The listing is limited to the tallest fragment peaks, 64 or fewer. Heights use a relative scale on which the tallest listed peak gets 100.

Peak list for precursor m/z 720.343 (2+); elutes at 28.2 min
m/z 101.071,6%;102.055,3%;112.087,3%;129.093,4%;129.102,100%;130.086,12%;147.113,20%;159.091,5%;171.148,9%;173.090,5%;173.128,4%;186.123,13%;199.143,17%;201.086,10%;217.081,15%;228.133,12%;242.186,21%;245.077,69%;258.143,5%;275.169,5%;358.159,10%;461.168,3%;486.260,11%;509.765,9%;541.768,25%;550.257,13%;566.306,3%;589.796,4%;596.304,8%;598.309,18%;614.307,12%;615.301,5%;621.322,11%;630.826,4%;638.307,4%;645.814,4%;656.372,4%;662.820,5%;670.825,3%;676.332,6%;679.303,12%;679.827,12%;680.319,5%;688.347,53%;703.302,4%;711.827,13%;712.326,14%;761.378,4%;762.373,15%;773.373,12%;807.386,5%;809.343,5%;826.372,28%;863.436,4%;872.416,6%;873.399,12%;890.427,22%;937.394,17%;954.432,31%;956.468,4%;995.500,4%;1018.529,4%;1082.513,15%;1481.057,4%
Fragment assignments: y1 +K (147.113), y2 +Q (275.169), y4 +M[Oxidation]Q (550.257), y5 +E (679.303), y6 +F (826.372), y7 +Q (954.432), y8 +K (1082.513), y8²⁺ (541.768), y9²⁺ +L (598.309), y10²⁺ +E (662.820), b2 +DE (245.077), b3 +L (358.159), b4 +K (486.260), b5 +Q (614.307), b6 +F (761.378), b7 +E (890.427), y1-H2O (129.102), y1-NH3 (130.086), y2-NH3 (258.143), y6-CH4SO (762.373), y6-NH3 (809.343), y7-NH3 (937.394), y8-CH4SO (1018.529), y8-CH4SO²⁺ (509.765), y9-CH4SO²⁺ (566.306), y9-NH3²⁺ (589.796), y10-CH4SO²⁺ (630.826), b5-H2O (596.304), b7-H2O (872.416), b7-NH3 (873.399), a2 (217.081), precursor-CH4SO²⁺ (688.347), precursor-NH3²⁺ (711.827), internal LK (242.186), Q immonium (101.071), E immonium (102.055), precursor-NH3²⁺+i (712.326)
Candidates, best first:
1. DELKQFEM[Oxidation]QQK: very high
Mods: oxidation on M8 | Formula: C61H98N16O22S | Calculated mass: 1438.6762 Da | Intensity explained: 78% | Bond coverage: 9 of 10 | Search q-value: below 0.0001 | Source protein: Polysaccharide biosynthesis protein CapD (Pden_0093, A1AY66) | Location: 39-49 | Species: Paracoccus denitrificans | Neutral mass: 1438.671 Da

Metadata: The specimen is from Paracoccus denitrificans SD1. Experimental condition: material: cells. The proteins underwent trypsin digestion. For these measurements the instrument was Orbitrap Exploris 480 and fragmentation was done by HCD.